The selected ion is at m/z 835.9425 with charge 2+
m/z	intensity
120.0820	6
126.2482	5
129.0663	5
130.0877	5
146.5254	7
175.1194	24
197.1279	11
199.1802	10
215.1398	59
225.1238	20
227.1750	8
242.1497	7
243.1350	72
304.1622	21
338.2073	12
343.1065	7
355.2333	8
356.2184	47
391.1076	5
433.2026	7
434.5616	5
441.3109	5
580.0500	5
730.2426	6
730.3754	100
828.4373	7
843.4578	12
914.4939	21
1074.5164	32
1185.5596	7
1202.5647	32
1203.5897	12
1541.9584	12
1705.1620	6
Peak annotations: 175.1194 y1 +R, 304.1622 y2 +E, 433.2026 y3 +E, 730.3754 y6 +PSL, 843.4578 y7 +L, 914.4939 y8 +A, 1074.5164 y9 +C[Carbamidomethyl], 243.1350 b2 +EI, 356.2184 b3 +L, 828.4373 b7, 1185.5596 y10-NH3, 225.1238 b2-H2O, 338.2073 b3-H2O, 215.1398 a2, 199.1802 internal IL-CO, 227.1750 internal IL, 242.1497 internal IQ, 355.2333 internal LIQ
Top candidate: EILIQC[Carbamidomethyl]ALPSLEER (confident, 99%)
PTMs: carbamidomethylation on C6 | Molecular formula: C72H123N19O24S | Calculated monoisotopic mass: 1669.8709 Da | Mass error: -0.3 ppm | Matched intensity: 78% | Backbone bonds with an ion: 9 of 13 | From protein: Biotin carboxylase (SMACR_09567, A0A8S8ZG96) | Position in protein: 1021-1034 | Protein's organism: Sordaria macrospora | Precursor neutral mass: 1669.870 Da | Order taken from the database: E1-I2, I4-Q5, P9-L11

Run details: organism=Sordaria macrospora. The sample: material: mycelium, biotin affinity-enriched proteins; medium: Biomalt maize medium. The digest was prepared with trypsin. MS/MS acquired on Q Exactive HF. Fragments with a clear isotope pattern were recalculated as singly charged ions.